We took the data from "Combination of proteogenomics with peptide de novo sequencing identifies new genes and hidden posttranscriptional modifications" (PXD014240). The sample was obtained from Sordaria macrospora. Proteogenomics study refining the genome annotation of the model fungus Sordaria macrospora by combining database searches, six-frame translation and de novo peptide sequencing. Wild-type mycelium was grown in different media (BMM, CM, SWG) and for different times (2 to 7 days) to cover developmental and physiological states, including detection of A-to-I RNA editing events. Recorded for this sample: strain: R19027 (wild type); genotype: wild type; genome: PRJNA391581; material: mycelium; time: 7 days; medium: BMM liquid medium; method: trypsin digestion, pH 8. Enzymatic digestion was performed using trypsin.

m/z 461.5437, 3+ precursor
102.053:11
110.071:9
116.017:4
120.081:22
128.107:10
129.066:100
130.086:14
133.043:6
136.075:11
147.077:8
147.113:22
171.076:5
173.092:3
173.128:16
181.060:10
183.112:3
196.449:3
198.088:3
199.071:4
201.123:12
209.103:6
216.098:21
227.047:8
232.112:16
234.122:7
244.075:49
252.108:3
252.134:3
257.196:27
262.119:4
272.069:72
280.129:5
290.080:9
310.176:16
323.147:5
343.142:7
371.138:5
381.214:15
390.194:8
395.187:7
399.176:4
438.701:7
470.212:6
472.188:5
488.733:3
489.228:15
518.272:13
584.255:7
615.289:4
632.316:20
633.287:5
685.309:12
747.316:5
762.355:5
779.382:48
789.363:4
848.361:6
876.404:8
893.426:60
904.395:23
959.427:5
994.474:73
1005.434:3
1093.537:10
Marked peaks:
y_1 +K 147.113
y_2 +Y 310.176
y_3 +A 381.214
y_4 +H 518.272
y_5 +N 632.316
y_6 +F 779.382
y_6 2+ 390.194
y_7 +N 893.426
y_8 +T 994.474
y_9 +V 1093.537
b_2 +EC(+57.02) 290.080
y_1-NH3 130.086
y_2-NH3 2+ 147.077
y_5-NH3 615.289
y_6-NH3 762.355
y_7-NH3 876.404
y_7-NH3 2+ 438.701
y_8-H2O 2+ 488.733
y_8-NH3 2+ 489.228
b_2-H2O 272.069
b_3-H2O 371.138
b_4-H2O 472.188
a_1 102.053
VT-CO internal 173.128
VT-H2O internal 183.112
TN-H2O internal 198.088
VT internal 201.123
HA internal 209.103
TN internal 216.098
NF-CO internal 234.122
NH internal 252.108
NF internal 262.119
NHA internal 323.147
FNH internal 399.176
FNHA internal 470.212
H immonium 110.071
F immonium 120.081
C(cam) immonium 133.043
Y immonium 136.075
Match: EC(+57.02)VTNFNHAYK
Conf.: 99%
PTMs: carbamidomethylation on C2
Monoisotopic mass: 1381.6085 Da
Precursor mass error: +0.6 ppm
Bonds covered: 9 of 10
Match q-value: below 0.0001
Source protein: Tryptophan--tRNA ligase, mitochondrial (SMACR_08087, A0A8S8ZQX3)
Protein positions: 222-232
Observed mass: 1381.609 Da
Stretches of unproven order: E1-C2